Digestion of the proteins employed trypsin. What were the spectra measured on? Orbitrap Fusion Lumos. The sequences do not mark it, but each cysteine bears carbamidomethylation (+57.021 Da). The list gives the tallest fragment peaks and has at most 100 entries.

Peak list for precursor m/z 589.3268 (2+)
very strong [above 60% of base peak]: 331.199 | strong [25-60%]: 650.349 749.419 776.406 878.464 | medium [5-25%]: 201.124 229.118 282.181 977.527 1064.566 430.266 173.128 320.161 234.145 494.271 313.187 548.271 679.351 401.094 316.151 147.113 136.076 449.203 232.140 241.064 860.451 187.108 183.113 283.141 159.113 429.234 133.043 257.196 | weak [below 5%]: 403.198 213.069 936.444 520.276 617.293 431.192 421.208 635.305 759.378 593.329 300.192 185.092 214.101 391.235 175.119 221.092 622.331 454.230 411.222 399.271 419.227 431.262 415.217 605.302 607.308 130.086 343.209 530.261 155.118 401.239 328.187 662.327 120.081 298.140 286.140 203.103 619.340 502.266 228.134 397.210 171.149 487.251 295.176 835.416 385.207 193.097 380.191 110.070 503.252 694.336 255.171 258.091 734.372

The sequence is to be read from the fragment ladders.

The precursor ion (m/z 589.3268, charge 2+) has a neutral mass of 1176.639 Da.

y ladder, read from the C-terminal end, beginning with water plus a proton (19.018):
y1 147.113: +128.095 = K
y2 234.145: +87.032 = S
y3 331.199: +97.054 = P
y4 430.266: +99.067 = V
y5 593.329: +163.063 = Y
y6 650.349: +57.020 = G
y7 749.419: +99.070 = V
y8 878.464: +129.045 = E
y9 977.527: +99.063 = V
y10 1064.566: +87.039 = S
MH+ exceeds the last y ion by 113.08, corresponding to L/I

b series, N-terminal end first, starting from the mass of a proton (1.007):
b2 201.124: +200.117 = possibly L/I + S, or T + V (order not shown)
b3 300.192: +99.068 = V
b4 429.234: +129.042 = E

LSVEVGYVPSK, calculated mass 1176.639 Da, is the peptide that was matched. These steps cannot tell L from I.

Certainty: confident
Ions assigned: 331.20 is y3 | 650.35 is y6 | 749.42 is y7 | 878.46 is y8 | 201.12 is b2 | 229.12 is VE internal | 282.18 is b3-H2O | 977.53 is y9 | 1064.57 is y10 | 430.27 is y4 | 173.13 is a2 | 320.16 is VGY internal | 234.15 is y2 | 313.19 is y3-H2O | 316.15 is SVE internal | 147.11 is y1 | 136.08 is immonium Y | 449.20 is EVGY internal | 860.45 is y8-H2O | 187.11 is SV internal | 183.11 is b2-H2O | 159.11 is SV-CO internal | 429.23 is b4 | 593.33 is y5 | 300.19 is b3 | 185.09 is PS internal | 221.09 is GY internal | 411.22 is b4-H2O | 419.23 is VGYV internal | 415.22 is SVEV internal | 130.09 is y1-NH3 | 401.24 is a4 | 328.19 is VEV internal | 298.14 is SVE-H2O internal | 286.14 is EVG internal | 385.21 is VEVG internal | 193.10 is GY-CO internal